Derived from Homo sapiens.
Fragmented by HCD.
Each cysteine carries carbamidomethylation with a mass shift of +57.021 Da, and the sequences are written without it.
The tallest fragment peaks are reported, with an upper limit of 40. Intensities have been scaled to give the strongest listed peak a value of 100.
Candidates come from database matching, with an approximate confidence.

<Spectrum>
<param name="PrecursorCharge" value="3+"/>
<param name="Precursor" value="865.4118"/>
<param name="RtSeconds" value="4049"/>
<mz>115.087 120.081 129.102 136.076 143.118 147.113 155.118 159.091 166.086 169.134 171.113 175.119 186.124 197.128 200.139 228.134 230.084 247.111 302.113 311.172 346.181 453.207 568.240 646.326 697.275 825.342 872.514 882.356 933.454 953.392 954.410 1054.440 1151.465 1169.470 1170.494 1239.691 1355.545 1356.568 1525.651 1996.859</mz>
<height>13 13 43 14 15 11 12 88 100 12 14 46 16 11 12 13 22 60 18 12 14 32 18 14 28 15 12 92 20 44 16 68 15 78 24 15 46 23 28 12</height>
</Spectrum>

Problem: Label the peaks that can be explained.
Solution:
* 136.08 = imm. Y
* 143.12 = int. LG-CO
* 159.09 = imm. W
* 169.13 = int. PV-CO
* 171.11 = int. LG
* 175.12 = y1
* 186.12 = int. GK
* 197.13 = int. PV
* 200.14 = int. NL-CO
* 228.13 = int. NL
* 247.11 = b2
* 302.11 = int. WD
* 311.17 = int. PVN
* 346.18 = b3
* 453.21 = y3
* 568.24 = y4
* 646.33 = b6
* 697.28 = y5
* 825.34 = y6
* 882.36 = y7
* 953.39 = y8
* 1054.44 = y9
* 1151.47 = y10-H2O
* 1169.47 = y10
* 1239.69 = b12
* 1355.55 = y11
* 1525.65 = y13

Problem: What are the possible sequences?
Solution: VM[+15.9949]VDGKPVNLGLWDTAGQEDYDR
Confidence: confident, 99%
Other candidates: none in contention

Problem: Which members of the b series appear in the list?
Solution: b2, b3, b6 and b12.